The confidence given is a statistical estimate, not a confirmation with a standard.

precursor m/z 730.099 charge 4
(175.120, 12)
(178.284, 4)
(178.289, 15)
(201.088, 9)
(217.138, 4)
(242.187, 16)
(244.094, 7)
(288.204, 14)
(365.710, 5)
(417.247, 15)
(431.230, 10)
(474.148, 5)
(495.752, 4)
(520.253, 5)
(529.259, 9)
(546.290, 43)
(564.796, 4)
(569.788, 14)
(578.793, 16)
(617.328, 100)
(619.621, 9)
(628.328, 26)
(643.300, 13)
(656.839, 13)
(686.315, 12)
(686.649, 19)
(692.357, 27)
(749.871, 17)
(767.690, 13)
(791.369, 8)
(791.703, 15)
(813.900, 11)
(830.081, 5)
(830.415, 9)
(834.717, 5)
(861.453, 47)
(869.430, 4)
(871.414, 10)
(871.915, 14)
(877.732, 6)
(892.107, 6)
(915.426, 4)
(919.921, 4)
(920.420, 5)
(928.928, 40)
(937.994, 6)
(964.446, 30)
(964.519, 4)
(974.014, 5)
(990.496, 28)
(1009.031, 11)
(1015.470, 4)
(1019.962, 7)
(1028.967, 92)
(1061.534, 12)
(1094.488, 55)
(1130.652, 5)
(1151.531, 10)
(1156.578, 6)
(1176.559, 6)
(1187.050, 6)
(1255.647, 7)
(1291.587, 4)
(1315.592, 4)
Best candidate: ALDREHFTSVVGADQDDAEMLAEELR (prob. 99%)
Molecular formula: C122H193N35O46S | Monoisotopic mass: 2916.3560 Da | Cleavages seen: 18 of 25 | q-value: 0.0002 | Source protein: Catabolite repressor/activator (cra, P0ACP3) | Location: 150-175 | Measured neutral mass: 2916.367 Da | Order taken from the database: A1-F7, T8-S9
Labelled peaks: 175.120 -> y1, 201.088 -> AE internal, 244.094 -> DQ internal, 288.204 -> y2, 365.710 -> y6++, 417.247 -> y3, 431.230 -> y7++, 474.148 -> DQDD internal, 495.752 -> y8++, 520.253 -> b9-H2O++, 529.259 -> b9++, 546.290 -> y4, 569.788 -> b10-H2O++, 578.793 -> b10++, 617.328 -> y5, 619.621 -> b17+++, 628.328 -> b11++, 643.300 -> b18+++, 656.839 -> b12++, 686.315 -> b19+++, 686.649 -> b19+++ isotope, 692.357 -> b13++, 749.871 -> b14++, 767.690 -> b21+++, 791.369 -> b22+++, 791.703 -> b22+++ isotope, 813.900 -> b15++, 861.453 -> y7, 869.430 -> b7, 871.414 -> b16++, 871.915 -> b16++ isotope, 919.921 -> b17-H2O++, 920.420 -> b17-NH3++, 928.928 -> b17++, 964.446 -> b18++, 990.496 -> y8, 1019.962 -> b19-H2O++, 1028.967 -> b19++, 1061.534 -> y9, 1094.488 -> b20++, 1156.578 -> b10, 1176.559 -> y10, 1255.647 -> b11, 1291.587 -> y11, 1315.592 -> b24++

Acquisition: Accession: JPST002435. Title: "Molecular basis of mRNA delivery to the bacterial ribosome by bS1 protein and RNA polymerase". Sample source (organism): Escherichia coli. Enzyme: trypsin. Instrument: Orbitrap Fusion Lumos; fragmentation: HCD.